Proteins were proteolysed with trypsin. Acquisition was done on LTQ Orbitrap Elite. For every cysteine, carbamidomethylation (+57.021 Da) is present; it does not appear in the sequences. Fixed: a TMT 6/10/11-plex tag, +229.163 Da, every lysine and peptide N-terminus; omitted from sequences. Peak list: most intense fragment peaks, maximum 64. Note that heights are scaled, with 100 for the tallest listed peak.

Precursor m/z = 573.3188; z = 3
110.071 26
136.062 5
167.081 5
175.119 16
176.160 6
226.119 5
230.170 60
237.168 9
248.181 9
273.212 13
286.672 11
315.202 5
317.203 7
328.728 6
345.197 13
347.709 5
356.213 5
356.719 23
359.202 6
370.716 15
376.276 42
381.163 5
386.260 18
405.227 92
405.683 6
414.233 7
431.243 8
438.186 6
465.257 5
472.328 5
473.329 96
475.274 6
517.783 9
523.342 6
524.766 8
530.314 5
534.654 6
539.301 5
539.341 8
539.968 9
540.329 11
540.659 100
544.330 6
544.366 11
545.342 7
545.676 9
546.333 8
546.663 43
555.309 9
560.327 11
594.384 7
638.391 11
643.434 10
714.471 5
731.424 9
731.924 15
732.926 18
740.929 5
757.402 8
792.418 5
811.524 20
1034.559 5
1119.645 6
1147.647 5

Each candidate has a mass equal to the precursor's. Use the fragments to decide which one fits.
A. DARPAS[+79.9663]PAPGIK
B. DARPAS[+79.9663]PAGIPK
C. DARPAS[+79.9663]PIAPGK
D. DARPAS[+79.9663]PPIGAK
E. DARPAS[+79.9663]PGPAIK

Chosen: B (DARPAS[+79.9663]PAGIPK). The matched b and y ions number 7 for A, 9 for B, 6 for C, 6 for D and 6 for E.

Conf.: very high
Interpreted peaks:
PAG internal: 226.12
whole tag: 230.17
y2(2+): 237.17
b3(2+): 286.67
a1: 317.20
b1: 345.20
b5(2+): 370.72
y1: 376.28
b6-98(2+): 405.23
y2: 473.33
b9-98(2+): 517.78
p-98(3+): 540.66
b3-17: 555.31
y11-98(2+): 638.39
y4: 643.43
y5: 714.47
y6: 811.52
b9-98: 1034.56
b10-98: 1147.65